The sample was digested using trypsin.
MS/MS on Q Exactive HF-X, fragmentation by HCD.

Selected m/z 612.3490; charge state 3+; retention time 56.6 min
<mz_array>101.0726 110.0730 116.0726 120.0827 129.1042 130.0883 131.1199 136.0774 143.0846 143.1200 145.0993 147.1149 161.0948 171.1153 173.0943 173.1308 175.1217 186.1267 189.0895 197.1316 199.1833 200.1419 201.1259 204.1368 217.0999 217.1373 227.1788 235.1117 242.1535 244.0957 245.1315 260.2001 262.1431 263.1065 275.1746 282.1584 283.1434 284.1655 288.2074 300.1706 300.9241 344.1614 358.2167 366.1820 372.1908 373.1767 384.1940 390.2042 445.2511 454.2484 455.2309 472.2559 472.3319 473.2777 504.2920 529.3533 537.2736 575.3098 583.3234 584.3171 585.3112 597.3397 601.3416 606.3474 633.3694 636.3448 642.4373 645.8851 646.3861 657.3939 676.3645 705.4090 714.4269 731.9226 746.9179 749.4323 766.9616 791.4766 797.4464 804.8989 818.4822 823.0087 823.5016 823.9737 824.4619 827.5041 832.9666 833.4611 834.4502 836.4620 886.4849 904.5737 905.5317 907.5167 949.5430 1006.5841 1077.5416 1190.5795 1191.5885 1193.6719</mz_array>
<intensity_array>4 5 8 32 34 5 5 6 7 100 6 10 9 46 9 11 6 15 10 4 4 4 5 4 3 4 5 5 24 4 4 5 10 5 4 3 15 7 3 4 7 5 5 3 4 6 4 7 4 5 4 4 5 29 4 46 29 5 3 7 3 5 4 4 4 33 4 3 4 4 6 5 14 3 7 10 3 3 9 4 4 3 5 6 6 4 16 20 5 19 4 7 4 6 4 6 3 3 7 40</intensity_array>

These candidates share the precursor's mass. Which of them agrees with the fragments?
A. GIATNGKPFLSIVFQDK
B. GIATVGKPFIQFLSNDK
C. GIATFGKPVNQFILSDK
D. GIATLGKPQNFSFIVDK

Select A (GIATNGKPFLSIVFQDK). Matched fragment ions of the b and y series: 16 for A, 7 for B, 7 for C and 7 for D.

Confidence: 99%
Fragment annotation:
ion	m/z
imm(Q)	101.0726
imm(F)	120.0827
y1-H2O	129.1042
y1-NH3	130.0883
a2	143.1200
internal AT-CO	145.0993
y1	147.1149
b2	171.1153
internal AT	173.0943
internal LS-CO	173.1308
internal GK	186.1267
internal LS	201.1259
internal PF-CO	217.1373
b3	242.1535
internal QD	244.0957
internal PF	245.1315
y2	262.1431
internal NGK	300.1706
internal ATNG	344.1614
internal PFL	358.2167
y3-H2O	372.1908
y3-NH3	373.1767
y3	390.2042
internal PFLS	445.2511
y4	537.2736
y10++	597.3397
prec-H2O+++	606.3474
y5	636.3448
y13++	746.9179
y6	749.4323
y14++	797.4464
y15++	832.9666
y15++ M+1	833.4611
y7	836.4620
b9	886.4849
y8	949.5430
y10	1193.6719
Probable second peptide in the scan: STLLQHLNVILQPTAGK (3+, m/z 611.70): b2 189.0895, y2 204.1368, y3 275.1746, y5 473.2777, y6 601.3416, y7 714.4269, y8 827.5041, b8 907.5167, b9 1006.5841